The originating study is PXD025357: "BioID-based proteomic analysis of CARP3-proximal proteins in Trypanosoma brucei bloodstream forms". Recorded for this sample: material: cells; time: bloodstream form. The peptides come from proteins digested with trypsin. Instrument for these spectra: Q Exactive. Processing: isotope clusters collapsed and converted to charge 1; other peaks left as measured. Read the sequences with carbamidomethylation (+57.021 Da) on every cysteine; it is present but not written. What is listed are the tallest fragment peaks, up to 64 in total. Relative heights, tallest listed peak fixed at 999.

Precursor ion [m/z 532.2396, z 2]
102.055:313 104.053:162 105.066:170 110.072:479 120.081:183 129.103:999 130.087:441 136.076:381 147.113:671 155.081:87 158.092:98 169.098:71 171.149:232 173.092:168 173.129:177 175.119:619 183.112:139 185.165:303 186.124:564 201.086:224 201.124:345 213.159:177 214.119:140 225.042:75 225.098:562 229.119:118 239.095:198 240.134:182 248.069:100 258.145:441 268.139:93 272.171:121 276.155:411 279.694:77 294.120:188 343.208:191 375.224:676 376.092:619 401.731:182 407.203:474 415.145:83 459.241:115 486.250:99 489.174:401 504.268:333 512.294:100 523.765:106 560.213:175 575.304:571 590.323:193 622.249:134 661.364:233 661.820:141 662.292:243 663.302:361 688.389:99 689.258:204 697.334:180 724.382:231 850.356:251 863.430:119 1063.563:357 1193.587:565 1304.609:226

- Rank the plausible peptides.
  #1 AECQAELDK (confidence 0.99)

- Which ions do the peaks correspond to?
  102.055 immonium E; 129.103 y1-H2O; 130.087 y1-NH3; 147.113 y1; 173.092 a2; 201.086 b2; 375.224 y3; 486.250 y4-H2O; 489.174 b4; 504.268 y4; 560.213 b5; 575.304 y5; 689.258 b6

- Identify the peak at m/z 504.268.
  You are looking at y4 at m/z 504.268, which corresponds to the last 4 residues (ELDK), charge 1+.

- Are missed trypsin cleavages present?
  There are none.

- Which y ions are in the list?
  y1, y3, y4 and y5.

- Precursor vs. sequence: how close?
  The calculated m/z comes out at 532.2399, for an error of -0.5 ppm.